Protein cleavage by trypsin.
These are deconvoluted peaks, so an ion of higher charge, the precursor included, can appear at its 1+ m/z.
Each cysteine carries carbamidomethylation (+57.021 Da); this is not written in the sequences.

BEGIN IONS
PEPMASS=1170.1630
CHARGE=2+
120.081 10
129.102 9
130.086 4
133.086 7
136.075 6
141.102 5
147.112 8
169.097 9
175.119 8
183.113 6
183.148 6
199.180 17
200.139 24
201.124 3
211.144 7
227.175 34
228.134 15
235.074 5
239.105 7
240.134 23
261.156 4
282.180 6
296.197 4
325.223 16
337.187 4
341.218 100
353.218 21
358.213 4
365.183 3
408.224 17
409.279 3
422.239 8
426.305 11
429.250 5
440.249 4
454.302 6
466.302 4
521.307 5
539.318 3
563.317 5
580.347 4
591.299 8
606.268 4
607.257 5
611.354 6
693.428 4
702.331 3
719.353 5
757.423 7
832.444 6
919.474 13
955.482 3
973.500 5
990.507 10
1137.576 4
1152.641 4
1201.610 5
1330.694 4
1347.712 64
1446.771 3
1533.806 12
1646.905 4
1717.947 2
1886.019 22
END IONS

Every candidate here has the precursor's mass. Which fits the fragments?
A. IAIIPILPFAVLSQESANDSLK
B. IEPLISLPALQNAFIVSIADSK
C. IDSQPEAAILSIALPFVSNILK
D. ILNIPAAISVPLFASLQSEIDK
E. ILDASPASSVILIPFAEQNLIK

D, ILNIPAAISVPLFASLQSEIDK. Per candidate, the matched b and y ions number 1 for A, 1 for B, 1 for C, 17 for D and 2 for E.

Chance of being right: 99%
Assignments:
147.112 → y1
591.299 → y5
719.353 → y6
832.444 → y7
919.474 → y8
990.507 → y9
1137.576 → y10
1347.712 → y12
1446.771 → y13
1533.806 → y14
1646.905 → y15
1717.947 → y16
1886.019 → y18
227.175 → b2
341.218 → b3
454.302 → b4
693.428 → b7
129.102 → y1-H2O
130.086 → y1-NH3
702.331 → y6-NH3
1330.694 → y12-NH3
199.180 → a2
426.305 → a4
141.102 → internal-PA-CO
169.097 → internal-PA
183.113 → internal-IS-H2O
183.148 → internal-IP-CO
200.139 → internal-LN-CO
201.124 → internal-IS
211.144 → internal-IP
228.134 → internal-LN
240.134 → internal-PAA
282.180 → internal-IPA
353.218 → internal-IPAA
358.213 → internal-PLF
429.250 → internal-PLFA
440.249 → internal-PAAIS
539.318 → internal-PAAISV
120.081 → Imm-F